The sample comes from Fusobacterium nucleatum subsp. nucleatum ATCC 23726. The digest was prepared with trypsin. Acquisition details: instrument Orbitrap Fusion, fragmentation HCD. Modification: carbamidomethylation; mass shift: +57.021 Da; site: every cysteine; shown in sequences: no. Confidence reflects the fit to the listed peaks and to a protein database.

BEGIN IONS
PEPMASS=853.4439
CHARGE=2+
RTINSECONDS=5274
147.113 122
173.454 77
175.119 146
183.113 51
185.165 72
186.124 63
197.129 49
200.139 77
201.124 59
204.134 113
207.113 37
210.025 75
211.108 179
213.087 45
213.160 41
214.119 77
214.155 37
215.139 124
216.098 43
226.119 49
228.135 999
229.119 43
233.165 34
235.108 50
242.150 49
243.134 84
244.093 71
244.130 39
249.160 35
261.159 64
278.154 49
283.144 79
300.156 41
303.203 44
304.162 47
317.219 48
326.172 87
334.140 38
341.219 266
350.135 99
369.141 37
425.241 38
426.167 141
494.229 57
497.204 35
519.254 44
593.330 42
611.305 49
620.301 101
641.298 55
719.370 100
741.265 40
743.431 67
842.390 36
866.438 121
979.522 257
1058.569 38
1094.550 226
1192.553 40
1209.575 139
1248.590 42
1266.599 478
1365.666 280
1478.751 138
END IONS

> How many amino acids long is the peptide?
15 amino acid residues.

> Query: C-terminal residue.
It is arginine (R).

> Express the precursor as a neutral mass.
Multiplying (m/z − 1.00728) by 2 gives a neutral mass of 1704.873 Da.

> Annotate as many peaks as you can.
  175.119 y1
  304.162 y2
  519.254 y4
  620.301 y5
  719.370 y6
  866.438 y7
  979.522 y8
  1094.550 y9
  1209.575 y10
  1266.599 y11
  1365.666 y12
  1478.751 y13
  228.135 b2
  341.219 b3
  1192.553 y10-NH3
  1248.590 y11-H2O
  211.108 b2-NH3
  200.139 a2
  183.113 internal-VT-H2O
  185.165 internal-IV-CO
  201.124 internal-VT
  213.160 internal-IV
  214.155 internal-QI-CO
  216.098 internal-TN
  229.119 internal-DL
  233.165 internal-LF-CO
  242.150 internal-QI
  261.159 internal-LF

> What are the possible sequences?
VQIVGDDLFVTNTER
Match probability: 0.99

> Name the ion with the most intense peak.
For m/z 228.135, the assignment is b2: the first 2 residues (VQ), charge 1+.

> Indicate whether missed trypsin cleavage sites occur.
No, none.

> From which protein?
Enolase (eno, Q8RI55), residues 313 to 327.

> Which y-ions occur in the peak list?
y1, y2, y4, y5, y6, y7, y8, y9, y10, y11, y12 and y13.